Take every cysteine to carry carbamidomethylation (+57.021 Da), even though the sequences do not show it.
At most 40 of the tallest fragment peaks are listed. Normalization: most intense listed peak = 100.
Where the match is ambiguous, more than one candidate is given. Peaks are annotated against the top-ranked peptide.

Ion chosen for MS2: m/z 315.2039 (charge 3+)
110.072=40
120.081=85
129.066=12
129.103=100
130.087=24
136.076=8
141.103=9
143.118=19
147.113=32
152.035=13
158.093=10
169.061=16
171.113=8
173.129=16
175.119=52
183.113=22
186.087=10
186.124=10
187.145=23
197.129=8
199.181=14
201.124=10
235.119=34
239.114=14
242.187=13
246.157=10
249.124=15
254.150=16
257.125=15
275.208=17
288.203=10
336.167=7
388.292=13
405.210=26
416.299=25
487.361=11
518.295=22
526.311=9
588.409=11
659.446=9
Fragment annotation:
mz,ion
147.11,y1
275.21,y2
388.29,y3
487.36,y4
588.41,y5
659.45,y6
186.09,b2
129.10,y1-H2O
130.09,y1-NH3
169.06,b2-NH3
158.09,a2
Proposed peptides:
1. GQVATVIKK	0.99
Modifications: none
Elemental formula: C42H78N12O12
Theoretical neutral mass: 942.5862 Da
Error: +3.9 ppm
Explained intensity: 31%
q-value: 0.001
From protein: Sodium-dependent phosphate transport protein 2B (Slc34a2, Q9DBP0)
Location: 393-401

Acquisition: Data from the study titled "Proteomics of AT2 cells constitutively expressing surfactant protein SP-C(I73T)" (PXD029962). The biological source of the sample is Mus musculus. Proteolysis was carried out with trypsin. Instrument and fragmentation method: Q Exactive HF, HCD.